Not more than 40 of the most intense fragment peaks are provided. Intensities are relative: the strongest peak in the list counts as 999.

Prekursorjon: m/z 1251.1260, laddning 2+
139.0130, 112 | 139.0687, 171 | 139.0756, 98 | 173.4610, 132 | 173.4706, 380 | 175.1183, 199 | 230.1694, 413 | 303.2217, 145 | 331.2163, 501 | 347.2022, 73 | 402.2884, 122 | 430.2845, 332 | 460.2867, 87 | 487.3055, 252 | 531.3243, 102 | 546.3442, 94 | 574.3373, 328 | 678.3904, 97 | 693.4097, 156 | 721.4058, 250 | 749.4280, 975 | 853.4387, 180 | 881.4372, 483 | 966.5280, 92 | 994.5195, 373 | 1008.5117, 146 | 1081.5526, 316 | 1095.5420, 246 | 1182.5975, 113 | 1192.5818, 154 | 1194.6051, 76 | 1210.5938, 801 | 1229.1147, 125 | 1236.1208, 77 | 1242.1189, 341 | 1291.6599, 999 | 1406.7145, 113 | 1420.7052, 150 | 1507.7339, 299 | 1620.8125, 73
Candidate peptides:
1. (tmt)-TVGSFC(cam)LSEPVSGSDAFALATR (99%)
Molecular formula: C106[13C]4H174N27[15N]O36S | Matched intensity: 89% | Bond coverage: 18 of 21 | Protein's organism: Chaetomium thermophilum | Residues the ladder does not order: G13-D15, A20-T21
Peaks accounted for: {"1291.6599": "y13", "749.4280": "y7", "1210.5938": "b9", "331.2163": "b1", "881.4372": "b6", "230.1694": "intact tag", "994.5195": "b7", "1242.1189": "precursor-H2O^2", "430.2845": "b2", "574.3373": "b4", "1081.5526": "b8", "1507.7339": "y15", "487.3055": "b3", "721.4058": "b5", "1095.5420": "y11", "175.1183": "y1", "853.4387": "a6", "693.4097": "a5", "1192.5818": "b9-H2O", "1420.7052": "y14", "1008.5117": "y10", "303.2217": "a1", "402.2884": "a2", "1182.5975": "a9", "1406.7145": "b11", "531.3243": "y5", "678.3904": "y6", "546.3442": "a4", "966.5280": "a7", "460.2867": "y4", "1194.6051": "y12", "347.2022": "y3", "1620.8125": "y16"}

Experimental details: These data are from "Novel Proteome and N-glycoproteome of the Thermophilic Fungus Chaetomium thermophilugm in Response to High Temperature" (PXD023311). Derived from Thermochaetoides thermophila. Recorded for this sample: strain: CGMCC 3.17990; material: mycelium; medium: CCM medium; time: 3 days growth; temperature: 30, 50 and 55 °C mixed in one TMT set; fraction: 10. Digested with trypsin. Measured on Q Exactive Plus (HCD).